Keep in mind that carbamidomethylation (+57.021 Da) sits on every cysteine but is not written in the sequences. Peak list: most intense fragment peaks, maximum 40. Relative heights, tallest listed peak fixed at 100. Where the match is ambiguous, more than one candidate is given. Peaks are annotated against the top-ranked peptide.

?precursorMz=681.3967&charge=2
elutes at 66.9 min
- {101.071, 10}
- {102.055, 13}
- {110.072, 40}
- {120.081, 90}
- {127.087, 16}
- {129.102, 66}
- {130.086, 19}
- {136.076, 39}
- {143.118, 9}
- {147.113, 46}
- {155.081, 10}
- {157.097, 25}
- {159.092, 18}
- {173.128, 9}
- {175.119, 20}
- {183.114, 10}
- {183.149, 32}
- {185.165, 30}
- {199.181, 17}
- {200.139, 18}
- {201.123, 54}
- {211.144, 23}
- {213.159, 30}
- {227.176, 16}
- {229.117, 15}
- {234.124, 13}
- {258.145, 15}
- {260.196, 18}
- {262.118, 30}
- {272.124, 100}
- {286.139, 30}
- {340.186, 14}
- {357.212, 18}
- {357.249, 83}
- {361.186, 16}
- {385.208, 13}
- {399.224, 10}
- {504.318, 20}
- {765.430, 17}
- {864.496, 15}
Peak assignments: y1 +K 147.113, y2 +L 260.196, y3 +P 357.249, y4 +F 504.318, y6 +FN 765.430, y7 +V 864.496, b2 +VG 157.097, b3 +D 272.124, b4 +I 385.208, y1-NH3 130.086, a2 129.102, a4 357.212, internal PL-CO 183.149, internal LV-CO 185.165, internal IL-CO 199.181, internal DI-CO 201.123, internal PL 211.144, internal LV 213.159, internal IL 227.176, internal DI 229.117, internal FN-CO 234.124, internal FN 262.118, internal GDI 286.139, internal VFN 361.186, internal GDIL 399.224, imm F 120.081
Candidate: VGDILVFNFPLK (secure)
Molecular formula: C67H104N14O16
Monoisotopic mass: 1360.7755 Da
Mass error: +2.5 ppm
Intensity explained: 78%
Backbone bonds with an ion: 9 of 11
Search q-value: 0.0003
Order not fixed by the main ion series: V1-G2, F7-N8

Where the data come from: The proteins underwent trypsin digestion. The peptide ions were fragmented by HCD.